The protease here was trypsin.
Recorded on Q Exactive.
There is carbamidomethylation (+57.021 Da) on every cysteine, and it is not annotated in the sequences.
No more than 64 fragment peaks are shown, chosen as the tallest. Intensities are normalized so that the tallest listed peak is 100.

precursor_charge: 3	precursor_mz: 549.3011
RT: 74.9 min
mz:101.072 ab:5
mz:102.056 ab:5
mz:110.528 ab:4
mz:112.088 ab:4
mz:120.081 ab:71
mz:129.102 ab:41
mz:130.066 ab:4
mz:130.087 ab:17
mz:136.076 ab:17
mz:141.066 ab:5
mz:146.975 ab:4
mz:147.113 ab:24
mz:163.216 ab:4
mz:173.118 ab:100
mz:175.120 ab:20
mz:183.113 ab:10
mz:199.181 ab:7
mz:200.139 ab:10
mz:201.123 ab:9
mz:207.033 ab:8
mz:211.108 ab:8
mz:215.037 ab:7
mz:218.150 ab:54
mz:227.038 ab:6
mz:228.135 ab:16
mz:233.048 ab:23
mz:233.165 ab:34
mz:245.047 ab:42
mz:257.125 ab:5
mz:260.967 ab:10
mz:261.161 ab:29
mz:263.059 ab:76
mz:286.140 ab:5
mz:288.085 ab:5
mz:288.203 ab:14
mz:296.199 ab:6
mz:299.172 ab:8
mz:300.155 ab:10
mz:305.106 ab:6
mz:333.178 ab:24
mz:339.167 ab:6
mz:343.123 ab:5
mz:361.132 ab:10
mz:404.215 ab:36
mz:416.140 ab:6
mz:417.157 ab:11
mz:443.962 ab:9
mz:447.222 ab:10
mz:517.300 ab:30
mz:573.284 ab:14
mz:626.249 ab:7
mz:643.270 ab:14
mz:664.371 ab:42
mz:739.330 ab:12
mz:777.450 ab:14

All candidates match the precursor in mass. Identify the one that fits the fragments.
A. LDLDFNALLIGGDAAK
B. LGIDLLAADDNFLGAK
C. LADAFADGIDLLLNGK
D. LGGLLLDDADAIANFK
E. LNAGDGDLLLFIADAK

Answer E: LNAGDGDLLLFIADAK. Matched b and y ions per candidate: 3 for A, 2 for B, 2 for C, 2 for D and 10 for E.

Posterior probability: 99%
Peak labels: 147.113: y1 +K, 218.150: y2 +A, 333.178: y3 +D, 404.215: y4 +A, 517.300: y5 +I, 664.371: y6 +F, 777.450: y7 +L, 228.135: b2 +LN, 299.172: b3 +A, 643.270: b7, 129.102: y1-H2O, 130.087: y1-NH3, 201.123: y2-NH3, 211.108: b2-NH3, 339.167: b4-NH3, 626.249: b7-NH3, 739.330: b8-NH3, 200.139: a2, 233.165: internal LF-CO, 261.161: internal LF, 286.140: internal GDL, 288.085: internal DGD, 300.155: internal IAD, 447.222: internal FIAD, 120.081: Imm-F